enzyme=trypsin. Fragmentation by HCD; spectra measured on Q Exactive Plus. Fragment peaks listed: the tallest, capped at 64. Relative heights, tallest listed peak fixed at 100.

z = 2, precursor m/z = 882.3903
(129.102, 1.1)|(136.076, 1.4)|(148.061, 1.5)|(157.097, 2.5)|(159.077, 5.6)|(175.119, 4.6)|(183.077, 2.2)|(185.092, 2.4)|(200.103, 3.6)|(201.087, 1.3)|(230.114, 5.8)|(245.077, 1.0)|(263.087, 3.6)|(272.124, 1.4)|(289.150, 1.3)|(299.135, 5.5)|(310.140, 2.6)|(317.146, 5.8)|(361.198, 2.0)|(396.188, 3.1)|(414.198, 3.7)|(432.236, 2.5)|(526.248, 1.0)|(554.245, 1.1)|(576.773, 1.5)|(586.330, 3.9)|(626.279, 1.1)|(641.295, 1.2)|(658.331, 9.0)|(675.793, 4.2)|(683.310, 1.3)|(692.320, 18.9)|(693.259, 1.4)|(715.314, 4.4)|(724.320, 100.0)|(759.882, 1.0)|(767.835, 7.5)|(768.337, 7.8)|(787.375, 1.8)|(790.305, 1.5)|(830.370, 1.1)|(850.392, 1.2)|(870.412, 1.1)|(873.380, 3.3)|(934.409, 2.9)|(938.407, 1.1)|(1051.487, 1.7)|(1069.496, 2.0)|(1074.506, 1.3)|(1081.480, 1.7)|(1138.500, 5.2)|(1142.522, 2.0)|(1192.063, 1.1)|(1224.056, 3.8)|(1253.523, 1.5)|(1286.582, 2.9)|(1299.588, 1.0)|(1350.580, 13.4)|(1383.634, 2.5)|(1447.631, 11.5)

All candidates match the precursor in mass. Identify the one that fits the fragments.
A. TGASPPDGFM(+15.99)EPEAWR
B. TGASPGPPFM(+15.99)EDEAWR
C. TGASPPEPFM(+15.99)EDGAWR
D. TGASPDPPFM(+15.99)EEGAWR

Option: A; peptide: TGASPPDGFM(+15.99)EPEAWR.

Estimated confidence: 99%
Ion assignments:
157.097,int. SP-CO
159.077,b2+
175.119,y1+
183.077,int. EA-H2O
185.092,int. SP
201.087,int. EA
230.114,b3+
289.150,a4+
299.135,b4-H2O+
310.140,int. PPD
317.146,b4+
361.198,y2+
396.188,b5-H2O+
414.198,b5+
432.236,y3+
626.279,b7+
658.331,y5+
675.793,y11++
692.320,y12-CH4SO++
693.259,int. PDGFM(+15.99)E
715.314,y12-H2O++
724.320,y12++
767.835,y13++
768.337,y13++ iso1
787.375,y6+
830.370,b9+
850.392,prec-CH4SO++
870.412,y7-CH4SO+
873.380,prec-H2O++
934.409,y7+
1074.506,y9-CH4SO+
1081.480,y8+
1138.500,y9+
1253.523,y10+
1286.582,y11-CH4SO+
1350.580,y11+
1383.634,y12-CH4SO+
1447.631,y12+